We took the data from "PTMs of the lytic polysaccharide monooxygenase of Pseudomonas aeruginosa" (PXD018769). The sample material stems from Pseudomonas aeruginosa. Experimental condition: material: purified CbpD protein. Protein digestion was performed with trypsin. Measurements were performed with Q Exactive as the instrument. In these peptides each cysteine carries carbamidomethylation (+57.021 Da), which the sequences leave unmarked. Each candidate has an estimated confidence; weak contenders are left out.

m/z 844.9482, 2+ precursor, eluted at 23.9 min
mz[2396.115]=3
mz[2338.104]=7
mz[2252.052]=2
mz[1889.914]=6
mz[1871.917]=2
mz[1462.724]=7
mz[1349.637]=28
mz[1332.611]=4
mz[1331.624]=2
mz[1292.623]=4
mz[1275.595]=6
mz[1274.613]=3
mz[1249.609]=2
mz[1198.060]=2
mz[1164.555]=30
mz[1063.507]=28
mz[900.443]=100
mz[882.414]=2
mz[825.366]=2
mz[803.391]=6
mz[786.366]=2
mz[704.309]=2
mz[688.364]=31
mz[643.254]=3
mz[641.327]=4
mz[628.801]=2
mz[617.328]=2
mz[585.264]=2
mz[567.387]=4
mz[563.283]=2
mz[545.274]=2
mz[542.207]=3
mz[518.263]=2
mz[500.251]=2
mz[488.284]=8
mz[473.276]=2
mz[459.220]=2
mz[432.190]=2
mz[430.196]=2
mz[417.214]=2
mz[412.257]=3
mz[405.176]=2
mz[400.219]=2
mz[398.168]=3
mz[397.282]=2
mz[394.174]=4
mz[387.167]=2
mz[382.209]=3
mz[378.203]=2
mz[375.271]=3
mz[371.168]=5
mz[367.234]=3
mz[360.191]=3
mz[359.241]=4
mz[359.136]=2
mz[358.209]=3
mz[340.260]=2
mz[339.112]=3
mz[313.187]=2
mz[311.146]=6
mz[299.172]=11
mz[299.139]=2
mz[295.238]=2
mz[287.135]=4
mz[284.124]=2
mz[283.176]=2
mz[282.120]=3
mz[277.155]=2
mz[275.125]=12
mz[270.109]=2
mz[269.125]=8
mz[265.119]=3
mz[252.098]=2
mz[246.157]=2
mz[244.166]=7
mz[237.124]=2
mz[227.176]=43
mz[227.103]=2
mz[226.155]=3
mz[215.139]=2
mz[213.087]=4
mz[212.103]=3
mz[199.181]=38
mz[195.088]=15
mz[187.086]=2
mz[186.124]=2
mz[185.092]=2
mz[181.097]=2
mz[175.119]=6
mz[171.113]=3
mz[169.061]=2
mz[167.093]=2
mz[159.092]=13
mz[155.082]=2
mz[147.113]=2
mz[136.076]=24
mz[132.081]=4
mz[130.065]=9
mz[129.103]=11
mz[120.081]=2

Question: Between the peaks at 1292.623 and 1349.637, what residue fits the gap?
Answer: The gap amounts to 57.014; the matching residue is glycine (G) at residue mass 57.021.

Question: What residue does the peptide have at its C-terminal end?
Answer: Arginine, written R.

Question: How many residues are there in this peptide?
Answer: It has 15 residues.

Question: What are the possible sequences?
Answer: LLIGQTYPDAEELAR, 99%

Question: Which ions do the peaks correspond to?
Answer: y1 (175.119), y2 (246.157), y3 (359.241), y4 (488.284), y5 (617.328), y6 (688.364), y7 (803.391), y8 (900.443), y9 (1063.507), y10 (1164.555), y11 (1292.623), y12 (1349.637), y13 (1462.724), b2 (227.176), b3 (340.260), b4 (397.282), y7-NH3 (786.366), y11-H2O (1274.613), y11-NH3 (1275.595), y12-H2O (1331.624), y12-NH3 (1332.611), a2 (199.181), internal-IG (171.113), internal-PD-CO (185.092), internal-PD (213.087), internal-TY-CO (237.124), internal-TY (265.119), internal-GQT-H2O (269.125), internal-PDA (284.124), internal-GQT (287.135), internal-IGQ (299.172), internal-IGQT (400.219), internal-LIGQ (412.257), internal-PDAEE (542.207), immonium Y (136.076)

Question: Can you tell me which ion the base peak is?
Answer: Peak m/z 900.443 -> y8: the last 8 residues (PDAEELAR), charge 1+.

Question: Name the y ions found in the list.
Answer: y1, y2, y3, y4, y5, y6, y7, y8, y9, y10, y11, y12 and y13.

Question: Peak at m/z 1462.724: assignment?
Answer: m/z 1462.724 is identified as y13, representing the last 13 residues (IGQTYPDAEELAR), charge 1+.

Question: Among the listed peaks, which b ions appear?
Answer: b2, b3 and b4.